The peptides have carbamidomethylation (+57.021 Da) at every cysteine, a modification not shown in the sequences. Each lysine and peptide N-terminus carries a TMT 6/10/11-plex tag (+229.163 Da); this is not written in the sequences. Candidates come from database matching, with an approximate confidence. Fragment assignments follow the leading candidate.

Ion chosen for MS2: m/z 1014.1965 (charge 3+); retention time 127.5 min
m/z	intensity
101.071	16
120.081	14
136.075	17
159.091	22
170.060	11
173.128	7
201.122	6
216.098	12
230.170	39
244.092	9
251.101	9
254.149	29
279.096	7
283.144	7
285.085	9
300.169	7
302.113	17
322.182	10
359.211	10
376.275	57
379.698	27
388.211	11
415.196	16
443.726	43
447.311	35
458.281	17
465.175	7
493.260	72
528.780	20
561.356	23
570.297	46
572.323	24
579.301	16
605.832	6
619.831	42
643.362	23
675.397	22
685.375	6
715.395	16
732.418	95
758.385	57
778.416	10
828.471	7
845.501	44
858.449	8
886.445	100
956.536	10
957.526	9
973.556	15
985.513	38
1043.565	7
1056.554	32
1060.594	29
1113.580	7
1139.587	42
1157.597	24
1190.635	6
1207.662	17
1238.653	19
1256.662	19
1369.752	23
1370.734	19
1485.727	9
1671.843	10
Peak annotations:
- 101.071: imm(Q)
- 120.081: imm(F)
- 136.075: imm(Y)
- 159.091: imm(W)
- 173.128: internal TV-CO
- 201.122: internal TV
- 216.098: internal SQ
- 230.170: tag ion
- 244.092: internal DQ
- 251.101: internal DY-CO
- 279.096: internal DY
- 300.169: internal IW
- 302.113: internal WD
- 359.211: b1
- 376.275: y1
- 415.196: internal IWD
- 447.311: y2
- 458.281: b2
- 465.175: internal WDY
- 561.356: y3
- 572.323: b3
- 643.362: b4
- 675.397: y4
- 715.395: y5-NH3
- 732.418: y5
- 758.385: b5
- 828.471: y6-NH3
- 845.501: y6
- 858.449: a6
- 886.445: b6
- 956.536: y7-NH3
- 973.556: y7
- 985.513: b7
- 1043.565: y8-NH3
- 1056.554: b8
- 1060.594: y8
- 1139.587: b9-H2O
- 1157.597: b9
- 1190.635: y9-NH3
- 1207.662: y9
- 1238.653: b10-H2O
- 1256.662: b10
- 1369.752: b11
- 1370.734: y10
- 1671.843: y12
Shortlist:
1. EVNADQVATVIWDYFSQLGNNAK - very high, 99%
Modified residues: only the fixed ones | Precursor mass error: -1.0 ppm | Intensity explained: 73% | Bonds covered: 21 of 22 | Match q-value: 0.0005 | Source protein: Apolipoprotein A-IV (APOA4, Q32PJ2) | Protein positions: 21-43 | Protein's organism: Bos taurus | Specificity: one end was not made by the enzyme | Order not shown by the fragments: W12-D13

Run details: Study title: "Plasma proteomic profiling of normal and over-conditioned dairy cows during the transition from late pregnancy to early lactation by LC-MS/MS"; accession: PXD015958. Derived from Bos taurus. Recorded for this sample: strain: Holstein; material: blood plasma. Peptides were produced with trypsin as the protease. The experiment used Q Exactive Plus as its mass spectrometer.